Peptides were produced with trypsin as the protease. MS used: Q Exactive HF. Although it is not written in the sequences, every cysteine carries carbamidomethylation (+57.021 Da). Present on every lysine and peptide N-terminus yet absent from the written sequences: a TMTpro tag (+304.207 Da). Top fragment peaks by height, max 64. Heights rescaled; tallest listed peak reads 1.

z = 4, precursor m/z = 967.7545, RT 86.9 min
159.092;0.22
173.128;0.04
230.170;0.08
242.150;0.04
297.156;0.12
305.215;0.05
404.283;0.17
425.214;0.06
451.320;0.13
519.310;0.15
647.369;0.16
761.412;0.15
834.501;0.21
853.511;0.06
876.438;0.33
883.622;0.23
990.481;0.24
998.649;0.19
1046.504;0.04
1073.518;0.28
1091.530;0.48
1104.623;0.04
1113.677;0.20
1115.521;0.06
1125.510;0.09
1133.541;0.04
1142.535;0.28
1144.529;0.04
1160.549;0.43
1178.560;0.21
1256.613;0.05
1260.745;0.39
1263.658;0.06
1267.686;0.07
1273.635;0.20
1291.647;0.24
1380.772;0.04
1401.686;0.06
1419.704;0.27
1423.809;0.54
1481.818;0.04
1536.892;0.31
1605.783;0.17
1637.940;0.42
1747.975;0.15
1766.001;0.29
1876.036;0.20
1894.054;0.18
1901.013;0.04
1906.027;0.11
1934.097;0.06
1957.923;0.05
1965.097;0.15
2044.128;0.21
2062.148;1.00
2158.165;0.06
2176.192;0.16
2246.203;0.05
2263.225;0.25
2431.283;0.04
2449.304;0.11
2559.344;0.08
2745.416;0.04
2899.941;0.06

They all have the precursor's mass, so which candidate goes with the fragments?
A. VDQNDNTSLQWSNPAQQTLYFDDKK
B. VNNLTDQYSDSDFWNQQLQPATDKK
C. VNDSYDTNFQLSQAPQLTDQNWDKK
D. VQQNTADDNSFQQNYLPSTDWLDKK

A, that is, VDQNDNTSLQWSNPAQQTLYFDDKK. Matching b and y ions: 26 for A, 4 for B, 4 for C and 4 for D.

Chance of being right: 0.99
Assigned peaks: {"immonium W": 159.092, "int. LQ": 242.150, "int. PAQ": 297.156, "whole tag": 305.215, "b1": 404.283, "int. PAQQ": 425.214, "y1": 451.320, "b2": 519.310, "b3": 647.369, "b4": 761.412, "b5": 876.438, "y2": 883.622, "b6": 990.481, "y3": 998.649, "b7-H2O": 1073.518, "b7": 1091.530, "y4": 1113.677, "b8-H2O": 1160.549, "b8": 1178.560, "y5": 1260.745, "a9": 1263.658, "b9-H2O": 1273.635, "b9": 1291.647, "b10-H2O": 1401.686, "b10": 1419.704, "y6": 1423.809, "y7": 1536.892, "b11": 1605.783, "y8": 1637.940, "y9-H2O": 1747.975, "y9": 1766.001, "y10-H2O": 1876.036, "y10": 1894.054, "b15-NH3": 1957.923, "y11": 1965.097, "y12-H2O": 2044.128, "y12": 2062.148, "y13-H2O": 2158.165, "y13": 2176.192, "y14-NH3": 2246.203, "y14": 2263.225, "y15-H2O": 2431.283, "y15": 2449.304, "y16-H2O": 2559.344}